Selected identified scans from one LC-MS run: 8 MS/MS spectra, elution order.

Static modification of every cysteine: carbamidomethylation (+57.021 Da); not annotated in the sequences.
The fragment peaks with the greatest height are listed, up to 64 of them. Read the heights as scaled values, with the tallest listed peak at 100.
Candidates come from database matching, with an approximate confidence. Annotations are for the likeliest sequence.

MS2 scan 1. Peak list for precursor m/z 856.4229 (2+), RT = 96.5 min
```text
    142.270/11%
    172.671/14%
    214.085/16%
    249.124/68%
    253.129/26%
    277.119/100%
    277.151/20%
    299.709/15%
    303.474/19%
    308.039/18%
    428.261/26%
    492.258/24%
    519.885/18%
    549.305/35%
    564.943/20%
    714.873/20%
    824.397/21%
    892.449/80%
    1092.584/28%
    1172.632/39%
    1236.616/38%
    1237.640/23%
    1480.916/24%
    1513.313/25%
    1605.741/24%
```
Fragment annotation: 492.258: y4 | 892.449: y8 | 1092.584: y10 | 1236.616: y12 | 277.119: b2 | 428.261: y4-CH4SO | 249.124: a2
Top candidate: FEAQGSSITEGIGIM[+15.9949]R (fairly confident, 90%)
Modified residues: oxidation on M15; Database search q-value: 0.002; Source protein: CysM protein (cysM, Q6MM94); Organism: Bdellovibrio bacteriovorus

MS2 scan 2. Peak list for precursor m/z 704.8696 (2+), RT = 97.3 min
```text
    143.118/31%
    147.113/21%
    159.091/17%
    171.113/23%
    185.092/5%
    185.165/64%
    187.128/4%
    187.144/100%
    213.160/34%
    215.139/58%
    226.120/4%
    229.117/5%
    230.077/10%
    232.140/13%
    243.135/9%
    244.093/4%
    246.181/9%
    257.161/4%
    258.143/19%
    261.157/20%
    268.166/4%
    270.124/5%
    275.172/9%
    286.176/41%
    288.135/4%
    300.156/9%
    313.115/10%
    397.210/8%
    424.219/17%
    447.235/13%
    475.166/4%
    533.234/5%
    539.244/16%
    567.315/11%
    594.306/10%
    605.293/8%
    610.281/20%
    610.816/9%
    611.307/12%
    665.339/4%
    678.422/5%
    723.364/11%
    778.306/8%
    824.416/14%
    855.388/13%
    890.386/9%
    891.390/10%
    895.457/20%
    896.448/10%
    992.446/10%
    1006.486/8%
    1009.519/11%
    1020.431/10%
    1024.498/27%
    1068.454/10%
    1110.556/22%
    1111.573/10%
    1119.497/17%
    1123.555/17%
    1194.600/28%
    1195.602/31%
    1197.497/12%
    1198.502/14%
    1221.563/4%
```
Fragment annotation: 147.113: y1 | 261.157: y2 | 424.219: y3 | 539.244: y4 | 610.281: y5 | 723.364: y6 | 824.416: y7 | 895.457: y8 | 1024.498: y9 | 1123.555: y10 | 1194.600: y11 | 215.139: b2 | 286.176: b3 | 1006.486: y9-H2O | 268.166: b3-H2O | 567.315: b6-H2O | 187.144: a2 | 143.118: int. AV-CO | 171.113: int. AV | 229.117: int. VE | 300.156: int. AVE | 1195.602: y11 isotope
Top candidate: TIAVEATLADYNK (confident, 99%)
Modified residues: none; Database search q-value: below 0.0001; Source protein: Molybdopterin oxidoreductase (B9G79_10835, A0A1Z3N9A3); Organism: Bdellovibrio bacteriovorus

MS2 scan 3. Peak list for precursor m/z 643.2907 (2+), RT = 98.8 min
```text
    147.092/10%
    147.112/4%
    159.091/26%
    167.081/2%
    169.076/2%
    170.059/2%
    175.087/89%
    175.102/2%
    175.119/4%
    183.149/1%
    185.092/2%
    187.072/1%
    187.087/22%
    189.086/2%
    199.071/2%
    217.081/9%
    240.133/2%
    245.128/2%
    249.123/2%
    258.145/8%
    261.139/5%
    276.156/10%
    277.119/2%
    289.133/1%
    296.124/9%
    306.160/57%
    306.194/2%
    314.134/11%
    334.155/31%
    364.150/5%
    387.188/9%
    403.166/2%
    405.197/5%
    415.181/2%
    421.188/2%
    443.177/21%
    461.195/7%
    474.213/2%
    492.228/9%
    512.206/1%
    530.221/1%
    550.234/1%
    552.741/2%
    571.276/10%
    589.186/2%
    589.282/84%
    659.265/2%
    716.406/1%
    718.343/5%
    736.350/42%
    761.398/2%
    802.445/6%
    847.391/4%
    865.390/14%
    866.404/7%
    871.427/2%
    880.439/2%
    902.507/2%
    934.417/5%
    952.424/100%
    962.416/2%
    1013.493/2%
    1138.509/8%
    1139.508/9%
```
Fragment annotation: 147.112: y1 | 276.156: y2 | 405.197: y3 | 492.228: y4 | 589.282: y5 | 736.350: y6 | 865.390: y7 | 952.424: y8 | 1138.509: y9 | 334.155: b2 | 421.188: b3 | 550.234: b4 | 258.145: y2-H2O | 387.188: y3-H2O | 474.213: y4-H2O | 571.276: y5-H2O | 718.343: y6-H2O | 847.391: y7-H2O | 934.417: y8-H2O | 306.160: a2 | 167.081: int. PS-H2O | 185.092: int. PS | 189.086: int. SE-CO | 199.071: int. SE-H2O | 217.081: int. SE | 245.128: int. FP | 249.123: int. EF-CO | 277.119: int. EF | 296.124: int. PSE-H2O | 314.134: int. PSE | 364.150: int. SEF | 443.177: int. PSEE | 159.091: immonium W | 1139.508: y9 isotope
Top candidate: FWSEFPSEEK (confident, 99%)
Modified residues: none; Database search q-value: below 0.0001; Source protein: Transcriptional regulator, MarR family (Bd0646, Q6MQ39); Organism: Bdellovibrio bacteriovorus

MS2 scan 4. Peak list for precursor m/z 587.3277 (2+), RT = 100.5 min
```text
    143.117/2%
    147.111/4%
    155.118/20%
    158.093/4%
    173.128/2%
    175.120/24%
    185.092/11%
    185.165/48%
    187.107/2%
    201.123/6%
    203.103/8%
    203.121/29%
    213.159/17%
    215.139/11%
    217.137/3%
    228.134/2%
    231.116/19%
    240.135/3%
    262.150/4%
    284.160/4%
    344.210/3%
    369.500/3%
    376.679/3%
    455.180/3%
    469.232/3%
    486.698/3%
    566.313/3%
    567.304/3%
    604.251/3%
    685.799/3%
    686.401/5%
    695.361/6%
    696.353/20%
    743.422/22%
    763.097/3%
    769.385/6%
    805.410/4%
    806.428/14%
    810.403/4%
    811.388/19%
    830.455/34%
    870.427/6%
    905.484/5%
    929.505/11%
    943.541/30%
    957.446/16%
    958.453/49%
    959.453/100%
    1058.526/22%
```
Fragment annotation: 175.120: y1 | 686.401: y6 | 743.422: y7 | 830.455: y8 | 943.541: y9 | 231.116: b2 | 158.093: y1-NH3 | 203.121: a2
Top candidate: VMLSGPMIVAR (confident, 99%)
Modified residues: none; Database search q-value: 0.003; Source protein: Fumarate hydratase class I (fumB, Q6ML67); Organism: Bdellovibrio bacteriovorus

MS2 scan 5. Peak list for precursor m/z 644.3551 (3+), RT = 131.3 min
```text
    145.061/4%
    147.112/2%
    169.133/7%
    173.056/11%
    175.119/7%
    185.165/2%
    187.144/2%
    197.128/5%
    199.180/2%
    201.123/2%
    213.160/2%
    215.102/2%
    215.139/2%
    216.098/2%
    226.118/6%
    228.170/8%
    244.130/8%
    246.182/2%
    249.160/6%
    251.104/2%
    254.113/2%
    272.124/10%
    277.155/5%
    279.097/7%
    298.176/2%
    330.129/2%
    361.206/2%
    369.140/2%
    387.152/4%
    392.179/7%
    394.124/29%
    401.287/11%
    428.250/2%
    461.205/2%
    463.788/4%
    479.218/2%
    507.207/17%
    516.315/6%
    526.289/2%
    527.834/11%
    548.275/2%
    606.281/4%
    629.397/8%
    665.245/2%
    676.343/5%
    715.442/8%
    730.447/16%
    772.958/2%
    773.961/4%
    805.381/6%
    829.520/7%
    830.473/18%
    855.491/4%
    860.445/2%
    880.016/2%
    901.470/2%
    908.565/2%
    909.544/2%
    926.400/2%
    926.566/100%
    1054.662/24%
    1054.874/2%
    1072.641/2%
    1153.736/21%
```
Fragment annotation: 175.119: y1 | 401.287: y3 | 516.315: y4 | 629.397: y5 | 730.447: y6 | 829.520: y7 | 926.566: y8 | 463.788: y8++ | 1054.662: y9 | 527.834: y9++ | 1153.736: y10 | 715.442: y12++ | 772.958: y13++ | 830.473: y14++ | 880.016: y15++ | 173.056: b2 | 272.124: b3 | 387.152: b4 | 665.245: b6 | 908.565: y8-H2O | 909.544: y8-NH3 | 254.113: b3-H2O | 369.140: b4-H2O | 145.061: a2 | 244.130: a3 | 169.133: int. PV-CO | 185.165: int. IV-CO | 187.144: int. TL-CO | 197.128: int. PV | 201.123: int. VT | 213.160: int. IV | 215.102: int. VD | 215.139: int. TL | 228.170: int. VK | 249.160: int. YI-CO | 251.104: int. DY-CO | 277.155: int. YI | 279.097: int. DY | 298.176: int. PVT | 330.129: int. VDD | 392.179: int. DYI | 394.124: int. DDY | 507.207: int. DDYI | 526.289: int. PVTLD
Top candidate: DGVDDYIVKPVTLDLLR (confident, 99%)
Modified residues: none; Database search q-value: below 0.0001; Source protein: Response regulator (B9G79_02310, A0A1Z3N4T7); Organism: Bdellovibrio bacteriovorus

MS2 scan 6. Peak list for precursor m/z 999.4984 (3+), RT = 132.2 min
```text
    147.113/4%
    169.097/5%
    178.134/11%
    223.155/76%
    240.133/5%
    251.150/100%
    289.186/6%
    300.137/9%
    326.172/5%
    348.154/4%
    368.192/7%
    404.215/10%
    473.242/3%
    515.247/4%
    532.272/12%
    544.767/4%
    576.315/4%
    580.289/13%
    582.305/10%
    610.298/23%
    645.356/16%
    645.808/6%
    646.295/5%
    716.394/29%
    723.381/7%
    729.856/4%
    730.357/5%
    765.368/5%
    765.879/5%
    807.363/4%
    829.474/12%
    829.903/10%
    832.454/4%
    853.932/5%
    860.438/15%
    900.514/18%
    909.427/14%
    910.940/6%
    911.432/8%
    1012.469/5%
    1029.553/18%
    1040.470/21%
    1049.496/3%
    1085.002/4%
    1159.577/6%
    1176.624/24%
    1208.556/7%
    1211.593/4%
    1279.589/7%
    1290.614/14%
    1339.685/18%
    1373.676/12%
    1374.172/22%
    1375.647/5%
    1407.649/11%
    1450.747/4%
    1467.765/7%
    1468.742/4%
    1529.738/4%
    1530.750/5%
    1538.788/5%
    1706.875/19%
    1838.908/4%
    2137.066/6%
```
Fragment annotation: 147.113: y1 | 289.186: y3 | 404.215: y4 | 532.272: y5 | 645.356: y6 | 716.394: y7 | 829.474: y8 | 900.514: y9 | 1029.553: y10 | 1176.624: y11 | 1339.685: y12 | 1467.765: y13 | 1538.788: y14 | 1706.875: y16 | 853.932: y16++ | 2137.066: y20 | 1373.676: y25++ | 251.150: b2 | 576.315: b5 | 723.381: b6 | 860.438: b7 | 544.767: b9++ | 1159.577: b10 | 580.289: b10++ | 1290.614: b11 | 645.808: b11++ | 729.856: b13++ | 1529.738: b14 | 765.368: b14++ | 910.940: b16++ | 515.247: y5-NH3 | 1040.470: b18-NH3++ | 223.155: a2 | 169.097: int. PA | 240.133: int. PAA | 300.137: int. PMA | 326.172: int. PLD | 348.154: int. FEA | 368.192: int. PAAQ | 473.242: int. PLDF | 610.298: int. PLDFH | 730.357: b13++ isotope | 1374.172: y25++ isotope | 1530.750: b14 isotope
Top candidate: HLPLDFHPMAMPAAQYFEAIALQDAAK (confident, 99%)
Modified residues: none; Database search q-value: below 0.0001; Source protein: Thiol:disulfide interchange protein (B9G79_14560, A0A1Z3NB67); Organism: Bdellovibrio bacteriovorus

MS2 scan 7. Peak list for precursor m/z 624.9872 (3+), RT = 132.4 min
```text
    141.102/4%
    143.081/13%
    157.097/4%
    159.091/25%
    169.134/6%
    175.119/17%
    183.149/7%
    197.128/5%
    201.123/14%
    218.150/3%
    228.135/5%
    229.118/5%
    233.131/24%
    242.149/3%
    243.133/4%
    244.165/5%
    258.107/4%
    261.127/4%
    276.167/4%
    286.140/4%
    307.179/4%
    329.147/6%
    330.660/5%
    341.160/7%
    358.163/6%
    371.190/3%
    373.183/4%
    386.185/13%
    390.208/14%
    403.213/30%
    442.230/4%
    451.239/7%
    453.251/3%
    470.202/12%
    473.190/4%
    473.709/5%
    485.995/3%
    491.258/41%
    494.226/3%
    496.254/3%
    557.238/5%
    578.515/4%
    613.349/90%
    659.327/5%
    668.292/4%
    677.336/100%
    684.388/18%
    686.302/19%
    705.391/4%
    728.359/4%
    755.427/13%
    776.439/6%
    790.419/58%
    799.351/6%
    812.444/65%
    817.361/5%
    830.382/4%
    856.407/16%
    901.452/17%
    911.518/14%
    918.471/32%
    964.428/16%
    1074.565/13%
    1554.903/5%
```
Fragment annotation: 175.119: y1 | 276.167: y2 | 390.208: y3 | 491.258: y4 | 677.336: y5 | 790.419: y6 | 918.471: y7 | 1074.565: y9 | 901.452: y16++ | 143.081: b2 | 329.147: b4 | 442.230: b5 | 686.302: b7 | 856.407: b9 | 373.183: y3-NH3 | 659.327: y5-H2O | 330.660: y5-NH3++ | 668.292: b7-H2O | 157.097: int. GV | 201.123: int. DL-CO | 228.135: int. VQ | 229.118: int. DL | 242.149: int. QI | 243.133: int. LE | 258.107: int. AAD | 286.140: int. DLG | 358.163: int. DLE | 371.190: int. AADL | 473.190: int. DLED | 159.091: immonium W
Top candidate: AAADLEDLGVQIWTNTR (confident, 99%)
Modified residues: none; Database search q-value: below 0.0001; Source protein: NADH:ubiquinone reductase (non-electrogenic) (B9G79_16655, A0A1Z3NC79); Organism: Bdellovibrio bacteriovorus

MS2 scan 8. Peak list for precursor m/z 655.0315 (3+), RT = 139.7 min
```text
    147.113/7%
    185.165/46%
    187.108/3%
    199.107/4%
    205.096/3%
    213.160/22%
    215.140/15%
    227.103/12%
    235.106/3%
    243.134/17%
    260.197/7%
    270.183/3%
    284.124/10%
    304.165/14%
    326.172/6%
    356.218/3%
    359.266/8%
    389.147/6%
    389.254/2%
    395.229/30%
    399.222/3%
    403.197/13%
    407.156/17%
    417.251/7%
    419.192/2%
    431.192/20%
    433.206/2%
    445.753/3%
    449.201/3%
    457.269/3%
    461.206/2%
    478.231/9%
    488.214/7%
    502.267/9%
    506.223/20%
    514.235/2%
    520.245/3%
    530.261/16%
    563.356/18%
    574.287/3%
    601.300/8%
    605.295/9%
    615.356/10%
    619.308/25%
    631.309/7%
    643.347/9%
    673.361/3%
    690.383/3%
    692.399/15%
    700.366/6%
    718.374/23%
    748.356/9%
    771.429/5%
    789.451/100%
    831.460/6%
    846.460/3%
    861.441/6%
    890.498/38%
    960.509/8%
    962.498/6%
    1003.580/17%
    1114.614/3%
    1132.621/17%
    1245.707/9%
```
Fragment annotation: 147.113: y1 | 260.197: y2 | 359.266: y3 | 563.356: y5 | 692.399: y6 | 789.451: y7 | 395.229: y7++ | 890.498: y8 | 445.753: y8++ | 1003.580: y9 | 1132.621: y10 | 1245.707: y11 | 213.160: b2 | 619.308: b6 | 718.374: b7 | 831.460: b8 | 960.509: b9 | 1114.614: y10-H2O | 601.300: b6-H2O | 700.366: b7-H2O | 185.165: a2 | 690.383: a7 | 187.108: int. VS | 199.107: int. TP | 205.096: int. FG | 215.140: int. IT | 227.103: int. PE | 243.134: int. IE | 270.183: int. GVI | 284.124: int. PEG | 304.165: int. FGV | 356.218: int. IEI | 399.222: int. GVIE | 407.156: int. SDFG | 417.251: int. FGVI | 419.192: int. DFGV | 431.192: int. PEGF | 433.206: int. EGFV | 449.201: int. VSDF | 457.269: int. IEIT | 530.261: int. PEGFV | 643.347: int. PEGFVL
Top candidate: IVSDFGVIEITPEGFVLK (confident, 99%)
Modified residues: none; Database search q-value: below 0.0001; Source protein: Succinyl-CoA--3-ketoacid-CoA transferase (B9G79_08660, A0A1Z3N896); Organism: Bdellovibrio bacteriovorus

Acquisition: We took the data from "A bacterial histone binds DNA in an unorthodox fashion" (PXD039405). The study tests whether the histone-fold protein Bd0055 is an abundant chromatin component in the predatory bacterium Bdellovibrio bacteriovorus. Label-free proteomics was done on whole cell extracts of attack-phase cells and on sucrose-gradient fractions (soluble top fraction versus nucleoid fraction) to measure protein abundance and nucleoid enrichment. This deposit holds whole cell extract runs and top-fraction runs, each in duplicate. Experimental condition: organism: Bdellovibrio bacteriovorus; material: cells; extract: whole cell extract; method: Q Exactive, HCD, 120 min gradient. The digest was prepared with trypsin. MS2 fragmentation method: HCD.